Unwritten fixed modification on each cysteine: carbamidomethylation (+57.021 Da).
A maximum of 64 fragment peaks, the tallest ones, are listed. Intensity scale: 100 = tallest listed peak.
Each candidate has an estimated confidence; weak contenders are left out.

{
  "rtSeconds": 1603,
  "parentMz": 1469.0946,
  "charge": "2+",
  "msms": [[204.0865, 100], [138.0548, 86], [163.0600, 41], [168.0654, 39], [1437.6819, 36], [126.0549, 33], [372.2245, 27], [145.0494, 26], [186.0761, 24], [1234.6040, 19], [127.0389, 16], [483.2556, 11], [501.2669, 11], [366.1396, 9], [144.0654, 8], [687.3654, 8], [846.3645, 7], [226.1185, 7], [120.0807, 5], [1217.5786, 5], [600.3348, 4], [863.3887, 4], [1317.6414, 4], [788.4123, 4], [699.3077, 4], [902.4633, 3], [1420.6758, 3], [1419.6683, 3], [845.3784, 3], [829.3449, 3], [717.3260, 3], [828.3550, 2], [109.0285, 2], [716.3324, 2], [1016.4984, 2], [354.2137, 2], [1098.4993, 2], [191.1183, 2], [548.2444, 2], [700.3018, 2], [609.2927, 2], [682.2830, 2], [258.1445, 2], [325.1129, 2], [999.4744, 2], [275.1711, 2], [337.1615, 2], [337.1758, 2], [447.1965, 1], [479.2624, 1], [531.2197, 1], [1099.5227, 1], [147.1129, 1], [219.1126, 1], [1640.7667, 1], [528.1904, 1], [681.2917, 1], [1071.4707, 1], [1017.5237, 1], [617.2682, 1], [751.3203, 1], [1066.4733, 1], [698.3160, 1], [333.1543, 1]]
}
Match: FANNTSVEPQK + an N-glycan of composition HexNAc2Hex8 (+1702.581 Da) (site open)
Est. probability: 0.90
Fragment ions: imm F = 120.08, HexNAc fragment oxonium = 138.05, HexNAc fragment oxonium = 144.07, y1 = 147.11, HexNAc-2H2O oxonium = 168.07, HexNAc-H2O oxonium = 186.08, a2 = 191.12, HexNAc oxonium = 204.09, b2 = 219.11, int PQ = 226.12, y2-NH3 = 258.14, y2 = 275.17, b3 = 333.15, y3-H2O = 354.21, HexHexNAc oxonium = 366.14, y3 = 372.22, b4 = 447.20, y4-H2O = 483.26, y4 = 501.27, Hex2HexNAc oxonium = 528.19, b5-NH3 = 531.22, b5 = 548.24, y5 = 600.33, b6-H2O = 617.27, y6 = 687.37, b7-H2O = 716.33, b7-NH3 = 717.33, y7 = 788.41, b8-H2O = 845.38, b8-NH3 = 846.36, b8 = 863.39, y8 = 902.46, y9-NH3 = 999.47, y9 = 1016.50, b10-NH3 = 1071.47, Y0 = 1234.60, Y1 = 1437.68, Y2 = 1640.77

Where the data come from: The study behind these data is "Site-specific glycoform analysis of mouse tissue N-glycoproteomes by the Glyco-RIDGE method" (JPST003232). The sample comes from Mus musculus. Tissue proteins digested, glycopeptides enriched and desialylated (sialidase), optionally fractionated on ODS; analysed on monolithic column nanoLC with LTQ Orbitrap Velos, data-dependent HCD. The peptides come from proteins digested with trypsin. Spectra from LTQ Orbitrap Velos.